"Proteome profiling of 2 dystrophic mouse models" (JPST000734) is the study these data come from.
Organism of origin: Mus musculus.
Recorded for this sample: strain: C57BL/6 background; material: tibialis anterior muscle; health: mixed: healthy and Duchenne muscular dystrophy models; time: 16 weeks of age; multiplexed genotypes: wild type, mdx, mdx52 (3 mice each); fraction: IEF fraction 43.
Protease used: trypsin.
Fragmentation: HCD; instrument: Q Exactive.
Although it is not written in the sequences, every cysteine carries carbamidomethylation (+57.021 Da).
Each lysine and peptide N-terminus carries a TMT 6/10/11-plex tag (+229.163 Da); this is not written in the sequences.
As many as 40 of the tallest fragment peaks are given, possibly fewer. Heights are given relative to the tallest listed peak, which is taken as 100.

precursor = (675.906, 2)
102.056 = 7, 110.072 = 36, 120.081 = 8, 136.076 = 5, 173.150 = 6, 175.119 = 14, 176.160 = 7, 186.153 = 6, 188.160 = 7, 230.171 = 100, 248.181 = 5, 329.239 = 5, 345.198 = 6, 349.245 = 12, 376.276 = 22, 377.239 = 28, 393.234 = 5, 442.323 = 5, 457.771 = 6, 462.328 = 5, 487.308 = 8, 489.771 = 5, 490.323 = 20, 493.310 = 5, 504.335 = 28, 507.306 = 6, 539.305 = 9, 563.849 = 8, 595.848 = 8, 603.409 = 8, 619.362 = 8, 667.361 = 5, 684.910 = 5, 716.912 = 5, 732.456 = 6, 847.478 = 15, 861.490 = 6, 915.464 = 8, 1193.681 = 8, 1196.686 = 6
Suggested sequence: FLLEDQK
Conf.: firm
Next best: -
Modified residues: only the fixed ones
Intensity explained: 60%
Bond coverage: 6 of 6
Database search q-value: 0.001
Protein match: Gamma-tubulin complex component 6 (Tubgcp6, G5E8P0)
Protein positions: 793-799
Protein's organism: Mus musculus
Neutral mass: 1349.797 Da
Annotated peaks:
* 102.056 = E immonium
* 120.081 = F immonium
* 230.171 = tag ion
* 349.245 = a1
* 376.276 = y1
* 377.239 = b1
* 462.328 = a2
* 487.308 = y2-NH3
* 490.323 = b2
* 504.335 = y2
* 603.409 = b3
* 619.362 = y3
* 732.456 = b4
* 847.478 = b5
* 861.490 = y5